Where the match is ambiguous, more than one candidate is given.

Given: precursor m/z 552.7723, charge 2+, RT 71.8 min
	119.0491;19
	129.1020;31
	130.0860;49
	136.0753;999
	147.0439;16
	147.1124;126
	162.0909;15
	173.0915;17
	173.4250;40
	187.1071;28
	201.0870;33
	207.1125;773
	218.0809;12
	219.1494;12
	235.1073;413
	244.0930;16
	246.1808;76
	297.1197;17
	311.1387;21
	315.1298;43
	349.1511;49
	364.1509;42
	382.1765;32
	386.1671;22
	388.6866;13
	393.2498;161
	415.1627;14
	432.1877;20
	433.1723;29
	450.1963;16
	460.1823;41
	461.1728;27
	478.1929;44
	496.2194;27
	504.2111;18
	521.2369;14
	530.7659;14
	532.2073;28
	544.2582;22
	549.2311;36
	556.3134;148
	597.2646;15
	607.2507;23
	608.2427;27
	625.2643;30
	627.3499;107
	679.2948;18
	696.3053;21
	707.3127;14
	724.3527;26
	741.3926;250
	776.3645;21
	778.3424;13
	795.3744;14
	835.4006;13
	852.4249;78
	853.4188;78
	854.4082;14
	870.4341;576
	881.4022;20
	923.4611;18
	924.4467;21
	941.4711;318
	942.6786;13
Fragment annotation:
129.1020	y1-H2O
130.0860	y1-NH3
136.0753	imm Y
147.1124	y1
173.0915	internal AE-CO
201.0870	internal AE
207.1125	a2
235.1073	b2
244.0930	internal EN
246.1808	y2
297.1197	internal AEN-H2O
311.1387	internal YF
315.1298	internal AEN
349.1511	internal NAY
364.1509	b3
382.1765	internal AYF
386.1671	internal AENA
393.2498	y3
450.1963	a4
460.1823	b4-H2O
478.1929	b4
496.2194	internal NAYF
521.2369	a5
532.2073	b5-NH3
544.2582	prec-NH3²⁺
549.2311	b5
556.3134	y4
627.3499	y5
741.3926	y6
852.4249	y7-H2O
870.4341	y7
923.4611	y8-H2O
924.4467	y8-NH3
941.4711	y8
Best match: YAENAYFVK
How sure: 99%
Chemical formula: C53H73N11O15 | Theoretical neutral mass: 1103.5288 Da | Mass error: +1.2 ppm | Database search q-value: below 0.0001 | From protein: Tryptophanase (ABID13_005285, A0A3E2VBV3) | Protein positions: 220-228 | Neutral mass: 1103.530 Da

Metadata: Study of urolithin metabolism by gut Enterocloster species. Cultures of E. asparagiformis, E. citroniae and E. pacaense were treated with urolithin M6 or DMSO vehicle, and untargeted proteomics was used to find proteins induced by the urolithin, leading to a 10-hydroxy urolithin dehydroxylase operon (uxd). The sample: material: cell lysate; treatment: vehicle (DMSO); time: 4 h. Proteins were digested with trypsin. Source instrument: Orbitrap Fusion.